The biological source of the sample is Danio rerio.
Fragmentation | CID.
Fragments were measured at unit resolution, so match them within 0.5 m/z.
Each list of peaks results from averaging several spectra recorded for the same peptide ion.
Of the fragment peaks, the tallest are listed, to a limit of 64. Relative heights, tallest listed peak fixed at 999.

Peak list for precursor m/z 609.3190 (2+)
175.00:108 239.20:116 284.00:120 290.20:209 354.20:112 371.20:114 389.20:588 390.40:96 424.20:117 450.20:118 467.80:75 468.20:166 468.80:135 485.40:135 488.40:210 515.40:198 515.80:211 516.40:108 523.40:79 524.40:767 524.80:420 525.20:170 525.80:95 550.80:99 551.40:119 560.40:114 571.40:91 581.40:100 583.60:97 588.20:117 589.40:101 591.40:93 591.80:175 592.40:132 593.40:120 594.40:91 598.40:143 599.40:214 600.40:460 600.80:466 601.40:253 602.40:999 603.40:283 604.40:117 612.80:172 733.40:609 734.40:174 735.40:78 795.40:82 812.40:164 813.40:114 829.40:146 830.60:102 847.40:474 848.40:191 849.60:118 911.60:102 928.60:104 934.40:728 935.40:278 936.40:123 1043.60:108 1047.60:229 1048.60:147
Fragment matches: {"290.20": "y2", "389.20": "y3", "488.40": "y4", "602.40": "y5", "733.40": "y6", "847.40": "y7", "424.20": "y7++", "934.40": "y8", "467.80": "y8++", "1047.60": "y9", "524.40": "y9++", "485.40": "b5", "928.60": "b9", "1043.60": "b10", "598.40": "b6-H2O", "599.40": "b6-NH3", "812.40": "b8-NH3", "911.60": "b9-NH3", "371.20": "b4 or y3-H2O", "829.40": "b8 or y7-H2O", "600.40": "parent-H2O++", "390.40": "y3 M+1", "603.40": "y5 M+1", "734.40": "y6 M+1", "848.40": "y7 M+1", "935.40": "y8 M+1", "1048.60": "y9 M+1"}
Candidate: VALSNMNVVDR
Confidence in the match: 0.99
Mods: none
Calculated mass: 1216.6234 Da
Intensity explained: 60%
Order not shown by the fragments: V1-A2